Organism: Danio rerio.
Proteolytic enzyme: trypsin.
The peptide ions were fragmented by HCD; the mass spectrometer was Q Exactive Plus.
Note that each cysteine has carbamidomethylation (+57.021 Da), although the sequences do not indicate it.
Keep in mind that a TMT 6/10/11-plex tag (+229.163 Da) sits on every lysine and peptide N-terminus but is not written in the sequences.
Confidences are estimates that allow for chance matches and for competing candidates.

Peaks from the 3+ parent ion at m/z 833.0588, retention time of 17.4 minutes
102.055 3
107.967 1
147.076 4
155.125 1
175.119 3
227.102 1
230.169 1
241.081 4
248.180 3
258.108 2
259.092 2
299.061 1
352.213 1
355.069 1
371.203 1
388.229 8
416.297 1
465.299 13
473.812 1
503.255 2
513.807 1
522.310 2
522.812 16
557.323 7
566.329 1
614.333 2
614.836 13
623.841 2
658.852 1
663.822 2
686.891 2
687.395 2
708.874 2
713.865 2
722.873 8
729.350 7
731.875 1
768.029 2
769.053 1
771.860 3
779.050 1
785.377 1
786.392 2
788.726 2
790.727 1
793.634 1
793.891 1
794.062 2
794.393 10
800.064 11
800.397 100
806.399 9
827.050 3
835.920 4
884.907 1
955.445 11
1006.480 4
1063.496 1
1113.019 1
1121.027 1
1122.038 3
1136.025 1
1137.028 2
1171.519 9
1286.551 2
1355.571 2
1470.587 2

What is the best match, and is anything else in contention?
RKADDS[Phospho]DSEPEPEDNVR
Probability: 0.99

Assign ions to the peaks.
immonium E: 102.055
y1: 175.119
int. EP: 227.102
cleaved tag: 230.169
y3-NH3: 371.203
y3: 388.229
b4(2+): 465.299
y4: 503.255
b5-H2O(2+): 513.807
b5(2+): 522.812
b6-H3PO4(2+): 557.323
b7-H3PO4(2+): 614.836
b7(2+): 663.822
b9-H3PO4(2+): 722.873
y6: 729.350
b9(2+): 771.860
p-H3PO4(3+): 800.397
p-H2O(3+): 827.050
b11-H3PO4(2+): 835.920
b11(2+): 884.907
y8: 955.445
b14-H3PO4(2+): 1006.480
b15-H3PO4(2+): 1063.496
y10: 1171.519
y11: 1286.551
y12-H3PO4: 1355.571
y13-H3PO4: 1470.587

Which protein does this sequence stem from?
5'-3' exoribonuclease (xrn2, A0A0R4ISJ3), residues 502 to 518.

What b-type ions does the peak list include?
b4, b5, b7, b9 and b11.

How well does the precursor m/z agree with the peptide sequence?
The theoretical m/z is 833.0585, which gives an error of +0.4 ppm.